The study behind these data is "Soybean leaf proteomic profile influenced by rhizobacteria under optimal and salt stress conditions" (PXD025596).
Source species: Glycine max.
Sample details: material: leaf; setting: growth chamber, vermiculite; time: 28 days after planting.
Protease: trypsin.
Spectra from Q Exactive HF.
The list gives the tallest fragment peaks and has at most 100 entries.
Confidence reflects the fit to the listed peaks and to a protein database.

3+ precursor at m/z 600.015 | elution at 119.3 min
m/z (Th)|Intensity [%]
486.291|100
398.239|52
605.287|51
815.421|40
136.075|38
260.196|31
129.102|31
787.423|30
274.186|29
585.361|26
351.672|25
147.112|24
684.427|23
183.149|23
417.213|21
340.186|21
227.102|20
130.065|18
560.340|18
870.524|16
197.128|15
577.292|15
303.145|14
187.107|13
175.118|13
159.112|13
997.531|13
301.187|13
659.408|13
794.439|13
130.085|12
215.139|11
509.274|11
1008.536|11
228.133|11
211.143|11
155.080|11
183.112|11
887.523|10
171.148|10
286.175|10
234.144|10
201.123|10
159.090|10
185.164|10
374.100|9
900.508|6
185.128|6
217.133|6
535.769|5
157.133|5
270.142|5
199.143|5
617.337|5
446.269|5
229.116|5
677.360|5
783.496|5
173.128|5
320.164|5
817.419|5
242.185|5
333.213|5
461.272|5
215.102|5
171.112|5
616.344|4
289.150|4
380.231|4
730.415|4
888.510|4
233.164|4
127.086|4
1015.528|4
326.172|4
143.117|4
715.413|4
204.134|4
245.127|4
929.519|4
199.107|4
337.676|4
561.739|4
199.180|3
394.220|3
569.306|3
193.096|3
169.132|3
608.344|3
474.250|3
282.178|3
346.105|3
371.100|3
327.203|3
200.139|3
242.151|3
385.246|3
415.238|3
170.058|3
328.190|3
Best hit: YRPGMPILSVVVPELK
Confidence in the match: very strong
Mods: none
Chemical formula: C84H140N20O21S
Theoretical neutral mass: 1797.0223 Da
Share of listed intensity explained: 47%
Precursor neutral mass: 1797.023 Da
Peaks accounted for:
ion	m/z
y1-H2O	129.102
y1-NH3	130.085
Imm-Y	136.075
y1	147.112
y2-H2O	242.185
y2	260.196
internal-SVV	286.175
b5++	303.145
internal-VPE	326.172
internal-PEL	340.186
b6++	351.672
internal-SVVV	385.246
y13+++	461.272
y4	486.291
a5	577.292
y5	585.361
b5	605.287
y6	684.427
y7	783.496
a7	787.423
b7	815.421
y8	870.524
b9-H2O	997.531
b9	1015.528